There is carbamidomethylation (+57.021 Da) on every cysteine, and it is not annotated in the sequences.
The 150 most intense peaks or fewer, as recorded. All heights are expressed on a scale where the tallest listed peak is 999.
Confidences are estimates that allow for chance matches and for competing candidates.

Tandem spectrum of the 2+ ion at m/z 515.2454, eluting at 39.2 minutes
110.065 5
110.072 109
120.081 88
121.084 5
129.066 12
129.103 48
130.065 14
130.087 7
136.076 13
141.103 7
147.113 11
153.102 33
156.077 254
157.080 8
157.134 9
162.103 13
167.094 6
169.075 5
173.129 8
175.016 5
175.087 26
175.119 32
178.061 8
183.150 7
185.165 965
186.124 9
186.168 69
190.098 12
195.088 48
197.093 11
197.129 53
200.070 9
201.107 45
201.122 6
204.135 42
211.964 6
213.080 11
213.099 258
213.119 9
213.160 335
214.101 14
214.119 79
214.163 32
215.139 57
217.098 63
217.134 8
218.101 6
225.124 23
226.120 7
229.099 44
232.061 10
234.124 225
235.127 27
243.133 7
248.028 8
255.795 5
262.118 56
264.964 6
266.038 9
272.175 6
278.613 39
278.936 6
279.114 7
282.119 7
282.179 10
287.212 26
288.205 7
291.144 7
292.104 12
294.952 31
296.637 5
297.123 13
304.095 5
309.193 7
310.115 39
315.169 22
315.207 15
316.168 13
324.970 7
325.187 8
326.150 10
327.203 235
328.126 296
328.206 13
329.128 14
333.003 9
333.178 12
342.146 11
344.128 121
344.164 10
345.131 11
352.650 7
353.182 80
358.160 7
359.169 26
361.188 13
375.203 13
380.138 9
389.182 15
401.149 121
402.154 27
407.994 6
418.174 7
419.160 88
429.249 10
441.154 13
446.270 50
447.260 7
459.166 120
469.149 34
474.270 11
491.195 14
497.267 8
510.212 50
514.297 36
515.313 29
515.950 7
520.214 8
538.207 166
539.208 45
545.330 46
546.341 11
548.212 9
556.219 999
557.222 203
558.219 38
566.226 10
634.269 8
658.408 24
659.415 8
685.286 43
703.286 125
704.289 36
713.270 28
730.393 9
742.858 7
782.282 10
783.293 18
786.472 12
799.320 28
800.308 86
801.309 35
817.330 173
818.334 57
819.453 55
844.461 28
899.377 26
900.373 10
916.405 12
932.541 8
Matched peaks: 556.219 = y(5), 185.165 = a(2), 213.160 = b(2), 328.126 = y(3), 213.099 = y(2), 156.077 = y(1), 327.203 = b(3), 234.124 = int(NF-CO), 557.222 = y(5)+i, 817.330 = y(7), 538.207 = y(5)-H2O, 703.286 = y(6), 344.128 = int(PMD), 401.149 = int(PMDG), 459.166 = y(4), 110.072 = immonium H, 120.081 = immonium F, 800.308 = y(7)-NH3, 214.119 = int(VN), 186.168 = a(2)+i, 818.334 = y(7)+i, 262.118 = int(NF), 195.088 = y(2)-H2O, 539.208 = y(5)-H2O+i, 201.107 = int(PM-CO), 229.099 = int(PM), 278.613 = y(5)²⁺, 310.115 = y(3)-H2O, 704.289 = y(6)+i, 801.309 = y(7)-NH3+i, 214.163 = b(2)+i, 799.320 = y(7)-H2O, 235.127 = int(NF-CO)+i, 402.154 = int(PMDG)+i, 359.169 = int(NFP), 899.377 = y(8)-NH3, 491.195 = int(FPMD), 329.128 = y(3)+i, 214.101 = y(2)+i, 328.206 = b(3)+i, 361.188 = int(VNF), 441.154 = y(4)-H2O, 916.405 = y(8), 345.131 = int(PMD)+i, 474.270 = b(4), 900.373 = y(8)-NH3+i, 186.124 = int(VN-CO), 157.080 = y(1)+i, 309.193 = b(3)-H2O, 279.114 = y(5)²⁺+i, 121.084 = immonium F+i, 304.095 = int(MDG)
Assignment: LVNFPMDGH
Estimated confidence: near certain
Could also be: n/a
Chemical formula: C46H68N12O13S | Precursor error: +1.3 ppm | Species: Homo sapiens | Order not fixed by the main ion series: none

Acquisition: The sample was obtained from Homo sapiens. MS/MS fragmentation: HCD.